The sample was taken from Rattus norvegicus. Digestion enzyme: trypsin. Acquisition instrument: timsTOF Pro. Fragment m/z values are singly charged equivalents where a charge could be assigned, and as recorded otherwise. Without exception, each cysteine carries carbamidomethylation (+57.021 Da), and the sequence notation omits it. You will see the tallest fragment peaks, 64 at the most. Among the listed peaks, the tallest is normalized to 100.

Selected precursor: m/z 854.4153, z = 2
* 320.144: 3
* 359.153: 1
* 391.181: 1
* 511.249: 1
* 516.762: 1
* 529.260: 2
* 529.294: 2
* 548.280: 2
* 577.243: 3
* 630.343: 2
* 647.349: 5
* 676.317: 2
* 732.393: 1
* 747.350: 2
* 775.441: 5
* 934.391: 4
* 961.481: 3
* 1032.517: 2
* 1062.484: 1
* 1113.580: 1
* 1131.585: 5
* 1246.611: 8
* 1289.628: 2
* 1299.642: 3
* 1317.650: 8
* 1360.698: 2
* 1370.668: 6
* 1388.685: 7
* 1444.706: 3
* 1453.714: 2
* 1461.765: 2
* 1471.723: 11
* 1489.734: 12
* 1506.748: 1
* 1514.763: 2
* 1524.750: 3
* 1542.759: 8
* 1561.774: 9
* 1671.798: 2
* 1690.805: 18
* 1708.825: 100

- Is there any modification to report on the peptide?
  No.

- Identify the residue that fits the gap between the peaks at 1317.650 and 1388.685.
  Gap 71.035: alanine (A), residue mass 71.037.

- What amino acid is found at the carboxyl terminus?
  That is glutamate (E).

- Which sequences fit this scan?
  TLKGETTTEAVDAATAE, probability 99%

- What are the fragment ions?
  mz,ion
320.144,y3
391.181,y4
577.243,y6
676.317,y7
747.350,y8
529.294,b5
630.343,b6
961.481,b9
1032.517,b10
516.762,b10++
1131.585,b11
1246.611,b12
1317.650,b13
1388.685,b14
1489.734,b15
1113.580,b11-H2O
1299.642,b13-H2O
1370.668,b14-H2O
1471.723,b15-H2O
1542.759,b16-H2O
1360.698,a14
359.153,DAAT internal

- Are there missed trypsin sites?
  The sequence shows 1: after K3.

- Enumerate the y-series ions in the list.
  y3, y4, y6, y7 and y8.